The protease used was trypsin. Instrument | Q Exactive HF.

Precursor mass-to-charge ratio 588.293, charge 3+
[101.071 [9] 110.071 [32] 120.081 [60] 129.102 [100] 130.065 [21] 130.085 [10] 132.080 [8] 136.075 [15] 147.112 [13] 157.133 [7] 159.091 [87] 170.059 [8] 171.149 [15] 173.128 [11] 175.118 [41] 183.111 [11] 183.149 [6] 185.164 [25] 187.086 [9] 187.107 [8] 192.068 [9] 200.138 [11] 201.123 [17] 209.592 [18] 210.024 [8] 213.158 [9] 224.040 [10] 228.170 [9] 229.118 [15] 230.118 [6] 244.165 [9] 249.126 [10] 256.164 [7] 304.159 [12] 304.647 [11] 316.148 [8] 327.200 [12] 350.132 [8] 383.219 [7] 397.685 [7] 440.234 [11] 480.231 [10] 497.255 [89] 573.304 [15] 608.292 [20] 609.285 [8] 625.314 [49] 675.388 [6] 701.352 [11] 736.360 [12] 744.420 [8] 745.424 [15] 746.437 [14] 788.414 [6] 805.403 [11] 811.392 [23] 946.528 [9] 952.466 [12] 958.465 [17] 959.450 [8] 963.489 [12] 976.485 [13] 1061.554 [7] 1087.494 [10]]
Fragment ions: 175.12 -> y1; 383.22 -> y3; 440.23 -> y4; 497.26 -> y5; 625.31 -> y6; 811.39 -> y7; 958.47 -> y8; 1087.49 -> y9; 228.17 -> b2; 805.40 -> b7; 952.47 -> b8; 480.23 -> y5-17; 608.29 -> y6-17; 304.65 -> y6-17^2; 397.69 -> y7-17^2; 187.11 -> SV internal; 201.12 -> VE-28 internal; 229.12 -> VE internal; 316.15 -> SVE internal; 350.13 -> FDS internal; 101.07 -> Imm-Q; 110.07 -> Imm-H; 120.08 -> Imm-F; 159.09 -> Imm-W
Candidates, best first:
  VKFDSVEFWQGGAHR, confident
Molecular formula: C81H115N23O22 | Calculated monoisotopic mass: 1761.8587 Da | Backbone bonds with an ion: 9 of 14 | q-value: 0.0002 | Neutral mass: 1761.857 Da | Stretches of unproven order: V1-K2, F3-V6, A13-H14